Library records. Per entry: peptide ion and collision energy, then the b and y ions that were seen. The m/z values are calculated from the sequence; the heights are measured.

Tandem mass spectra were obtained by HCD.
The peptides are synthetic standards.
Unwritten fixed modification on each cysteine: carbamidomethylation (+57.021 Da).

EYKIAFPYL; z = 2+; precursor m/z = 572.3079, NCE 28
132.102 444 y1
293.113 33 b2
295.165 425 y2
376.703 24 b6^2+
392.218 999 y3
421.208 32 b3
425.229 213 b7^2+
506.761 17 b8^2+
534.292 71 b4
539.286 268 y4
605.329 178 b5
752.398 700 b6
849.451 99 b7
851.503 168 y7
1012.514 180 b8
1014.566 17 y8

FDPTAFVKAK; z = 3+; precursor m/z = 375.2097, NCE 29
147.113 258 y1
218.150 380 y2
263.103 466 b2
296.694 49 y5^2+
332.213 49 y6^2+
346.245 578 y3
382.737 88 y7^2+
431.263 476 y8^2+
445.313 398 y4
532.240 62 b5
592.382 601 y5
663.419 884 y6
764.466 999 y7

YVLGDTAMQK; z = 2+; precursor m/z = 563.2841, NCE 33
147.113 221 y1
263.139 517 b2
275.171 164 y2
376.223 25 b3
406.212 189 y3
432.218 19 y8^2+
477.249 54 y4
578.297 176 y5
693.324 85 y6
750.345 499 y7
863.429 999 y8
962.498 73 y9

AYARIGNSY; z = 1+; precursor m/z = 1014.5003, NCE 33
235.108 878 b2
306.145 345 b3
462.246 999 b4
553.262 271 y5
575.330 135 b5
709.363 309 y6
746.394 218 b7
780.400 156 y7
833.426 332 b8

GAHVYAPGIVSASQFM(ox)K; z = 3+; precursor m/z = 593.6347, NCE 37
147.113 81 y1
266.125 501 b3
294.148 220 y2
348.677 62 b7^2+
364.176 12 y6^2+
365.193 502 b4
433.730 54 b9^2+
441.217 252 y3
528.257 375 b5
569.275 43 y4
599.294 999 b6
656.307 314 y5
696.346 28 b7
727.344 202 y6
753.368 743 b8
814.376 502 y7
866.452 479 b9
913.445 133 y8
965.520 28 b10
1083.550 13 y10

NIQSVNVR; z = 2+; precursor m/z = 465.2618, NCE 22
175.119 21 y1
228.134 373 b2
244.153 2 y4^2+
274.187 18 y2
351.698 101 y6^2+
356.193 94 b3
388.230 77 y3
408.240 92 y7^2+
443.225 19 b4
487.299 63 y4
542.293 2 b5
574.331 384 y5
656.336 3 b6
702.389 999 y6
755.405 3 b7
815.473 4 y7

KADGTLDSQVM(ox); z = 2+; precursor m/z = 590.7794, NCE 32
166.053 999 y1
200.139 28 b2
265.122 403 y2
315.166 71 b3
351.177 21 b7^2+
372.188 19 b4
393.180 5 y3
394.693 22 b8^2+
458.722 8 b9^2+
473.235 63 b5
480.212 11 y4
508.256 9 b10^2+
586.320 108 b6
595.239 4 y5
701.346 219 b7
708.323 5 y6
788.378 66 b8
916.437 301 b9
1015.505 117 b10

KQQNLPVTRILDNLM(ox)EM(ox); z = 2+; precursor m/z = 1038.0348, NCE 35
166.053 981 y1
257.161 574 b2
295.096 574 y2
385.219 496 b3
442.131 652 y3
499.262 259 b4
555.215 151 y4
612.346 999 b5
646.396 174 b11^2+
669.258 123 y5
703.909 314 b12^2+
760.931 449 b13^2+
808.468 195 b7
817.473 492 b14^2+
890.991 238 b15^2+
909.515 276 b8
955.512 239 b16^2+
1065.616 147 b9
1291.784 267 b11
1406.811 396 b12
1463.723 216 y12

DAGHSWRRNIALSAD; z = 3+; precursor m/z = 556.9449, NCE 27
134.045 626 y1
187.071 73 b2
205.082 302 y2
292.114 42 y3
632.818 117 b11^2+
644.841 55 y11^2+
689.360 478 b12^2+
713.371 62 y12^2+
732.876 899 b13^2+
741.882 288 y13^2+
768.395 999 b14^2+
777.400 55 y14^2+

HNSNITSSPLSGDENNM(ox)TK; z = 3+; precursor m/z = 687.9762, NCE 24
147.113 73 y1
248.160 39 y2
252.109 47 b2
283.638 33 b5^2+
334.162 243 b6^2+
453.184 68 b4
462.690 37 y8^2+
469.720 130 b9^2+
506.206 156 y9^2+
526.262 94 b10^2+
566.268 279 b5
569.778 132 b11^2+
611.274 999 y11^2+
623.282 107 y5
654.790 124 y12^2+
667.316 148 b6
752.324 132 y6
754.348 164 b7
805.372 77 y15^2+
841.380 656 b8
867.351 176 y7
924.373 492 y8
938.433 139 b9
1011.405 605 y9
1051.517 155 b10
1124.489 140 y10
1138.549 42 b11
1221.542 227 y11

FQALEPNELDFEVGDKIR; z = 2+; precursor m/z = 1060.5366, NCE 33
175.119 153 y1
276.134 817 b2
347.171 848 b3
416.298 322 y3
460.255 108 b4
588.346 165 y5
589.298 131 b5
687.415 253 y6
717.865 40 y12^2+
766.391 488 y13^2+
816.457 147 y7
922.973 112 y16^2+
963.526 482 y8
1078.553 286 y9
1191.637 185 y10
1320.679 147 y11
1531.775 999 y13
1660.818 56 y14

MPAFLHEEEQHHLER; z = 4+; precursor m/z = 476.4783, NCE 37
175.119 479 y1
229.101 17 b2
277.656 513 y4^2+
304.162 245 y2
346.185 187 y5^2+
410.215 19 y6^2+
417.246 669 y3
448.541 444 y10^3+
474.736 68 y7^2+
486.236 129 y11^3+
535.259 95 y12^3+
539.257 100 y8^2+
554.305 999 y4
558.938 153 y13^3+
591.289 94 y14^3+
603.779 344 y9^2+
672.308 968 y10^2+
691.363 402 y5
728.850 277 y11^2+
802.384 155 y12^2+
819.422 176 y6
837.903 124 y13^2+
948.465 198 y7
1077.507 374 y8
1206.550 413 y9
1343.609 51 y10